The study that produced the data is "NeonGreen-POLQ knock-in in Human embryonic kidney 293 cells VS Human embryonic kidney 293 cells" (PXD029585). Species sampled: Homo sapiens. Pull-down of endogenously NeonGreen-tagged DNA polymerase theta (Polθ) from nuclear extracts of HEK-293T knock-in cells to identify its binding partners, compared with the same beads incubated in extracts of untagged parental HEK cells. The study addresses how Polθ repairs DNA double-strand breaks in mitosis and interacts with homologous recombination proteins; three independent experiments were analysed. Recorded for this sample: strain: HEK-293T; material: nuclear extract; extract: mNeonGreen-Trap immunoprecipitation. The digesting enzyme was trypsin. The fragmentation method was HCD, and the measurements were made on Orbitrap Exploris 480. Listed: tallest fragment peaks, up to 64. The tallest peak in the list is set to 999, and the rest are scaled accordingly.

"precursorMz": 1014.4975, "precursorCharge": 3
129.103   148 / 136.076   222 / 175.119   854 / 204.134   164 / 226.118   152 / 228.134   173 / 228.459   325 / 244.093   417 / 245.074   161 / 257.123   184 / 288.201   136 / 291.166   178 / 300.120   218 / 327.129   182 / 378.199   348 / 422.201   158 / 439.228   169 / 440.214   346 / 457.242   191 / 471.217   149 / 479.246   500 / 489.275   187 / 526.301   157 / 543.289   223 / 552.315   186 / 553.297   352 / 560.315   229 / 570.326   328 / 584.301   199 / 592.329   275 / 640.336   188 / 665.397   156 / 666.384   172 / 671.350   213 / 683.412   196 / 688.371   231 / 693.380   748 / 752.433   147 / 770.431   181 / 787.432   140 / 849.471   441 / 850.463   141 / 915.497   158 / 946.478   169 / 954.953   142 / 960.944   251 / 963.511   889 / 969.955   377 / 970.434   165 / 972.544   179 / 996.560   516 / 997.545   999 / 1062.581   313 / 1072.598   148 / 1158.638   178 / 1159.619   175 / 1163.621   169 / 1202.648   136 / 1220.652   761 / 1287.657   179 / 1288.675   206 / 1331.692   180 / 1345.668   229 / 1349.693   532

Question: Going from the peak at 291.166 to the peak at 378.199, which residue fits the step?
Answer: The separation is 87.033, consistent with serine (S) at residue mass 87.032.

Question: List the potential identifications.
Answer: QQSLILSYAEDETDVEGTVNGVTLTSSGK - 99%

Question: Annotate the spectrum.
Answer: y10 (963.511), y13 (1220.652), y7 (693.380), y14 (1349.693), y5 (479.246), y9 (849.471), b5-NH3 (553.297), y4 (378.199), b4-NH3 (440.214), b5 (570.326), y11 (1062.581), y6 (592.329), imm(Y) (136.076), b6 (683.412), b4 (457.242), b5-H2O (552.315), b2 (257.123), b3-NH3 (327.129), y14-H2O (1331.692), y3 (291.166), b6-NH3 (666.384), b4-H2O (439.228), y12 (1163.621), y10-NH3 (946.478), y2 (204.134), b8-H2O (915.497), b6-H2O (665.397), y1-H2O (129.103), b7-H2O (752.433), y19(2+) (954.953), y13-H2O (1202.648)

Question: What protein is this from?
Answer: Isoform 2 of DnaJ homolog subfamily A member 3, mitochondrial (DNAJA3, Q96EY1-2), residues 420 to 448; the same sequence is also encoded elsewhere (other genes: 1).